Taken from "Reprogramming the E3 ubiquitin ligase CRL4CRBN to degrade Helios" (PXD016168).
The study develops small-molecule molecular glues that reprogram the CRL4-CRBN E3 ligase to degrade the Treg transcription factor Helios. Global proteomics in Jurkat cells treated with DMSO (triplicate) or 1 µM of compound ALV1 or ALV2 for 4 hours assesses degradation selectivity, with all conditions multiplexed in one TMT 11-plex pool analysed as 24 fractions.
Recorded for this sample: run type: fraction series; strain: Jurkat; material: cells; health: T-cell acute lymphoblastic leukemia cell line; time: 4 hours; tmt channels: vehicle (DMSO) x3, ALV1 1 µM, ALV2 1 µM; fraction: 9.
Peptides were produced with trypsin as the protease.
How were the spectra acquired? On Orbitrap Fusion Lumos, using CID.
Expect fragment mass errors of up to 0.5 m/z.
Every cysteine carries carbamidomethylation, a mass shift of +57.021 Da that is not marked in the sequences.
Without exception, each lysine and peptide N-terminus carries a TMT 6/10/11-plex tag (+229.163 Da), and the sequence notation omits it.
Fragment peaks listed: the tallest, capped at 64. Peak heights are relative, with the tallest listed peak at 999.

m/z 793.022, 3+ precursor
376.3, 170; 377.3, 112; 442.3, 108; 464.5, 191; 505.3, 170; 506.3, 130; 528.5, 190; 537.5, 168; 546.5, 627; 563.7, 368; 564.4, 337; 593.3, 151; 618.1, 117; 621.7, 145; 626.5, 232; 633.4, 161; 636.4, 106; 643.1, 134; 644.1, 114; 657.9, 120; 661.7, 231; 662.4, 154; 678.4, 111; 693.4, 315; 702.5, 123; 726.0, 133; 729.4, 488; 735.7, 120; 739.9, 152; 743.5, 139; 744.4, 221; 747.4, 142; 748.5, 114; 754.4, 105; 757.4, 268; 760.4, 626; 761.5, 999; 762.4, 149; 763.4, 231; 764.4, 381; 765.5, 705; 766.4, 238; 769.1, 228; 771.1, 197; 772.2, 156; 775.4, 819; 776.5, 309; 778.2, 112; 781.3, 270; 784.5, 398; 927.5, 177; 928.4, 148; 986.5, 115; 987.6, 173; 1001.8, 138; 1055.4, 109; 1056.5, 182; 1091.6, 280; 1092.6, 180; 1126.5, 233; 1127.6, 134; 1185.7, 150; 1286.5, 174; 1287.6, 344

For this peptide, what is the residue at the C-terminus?
It is lysine (K).

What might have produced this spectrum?
ENCMYQACPTQDCNK (confidence 99%)

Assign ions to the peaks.
- 376.3: y(1)
- 546.5: y(7) 2+
- 563.7: b(7) 2+
- 626.5: y(8) 2+
- 633.4: b(3) or y(3)-NH3
- 661.7: y(9) 2+
- 726.0: y(10) 2+
- 747.4: y(4)-H2O or b(4)-NH3
- 764.4: b(4)
- 765.5: y(4)
- 766.4: y(4) 13C
- 927.5: b(5)
- 1055.4: b(6)
- 1091.6: y(7)
- 1092.6: y(7) 13C
- 1126.5: b(7)
- 1127.6: b(7) 13C
- 1286.5: b(8)

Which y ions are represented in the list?
y1, y4, y7, y8, y9 and y10.

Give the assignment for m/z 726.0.
m/z 726.0 is y(10) 2+: the last 10 residues (QACPTQDCNK), charge 2+.

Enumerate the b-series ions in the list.
b4, b5, b6, b7 and b8.

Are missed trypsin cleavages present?
Zero.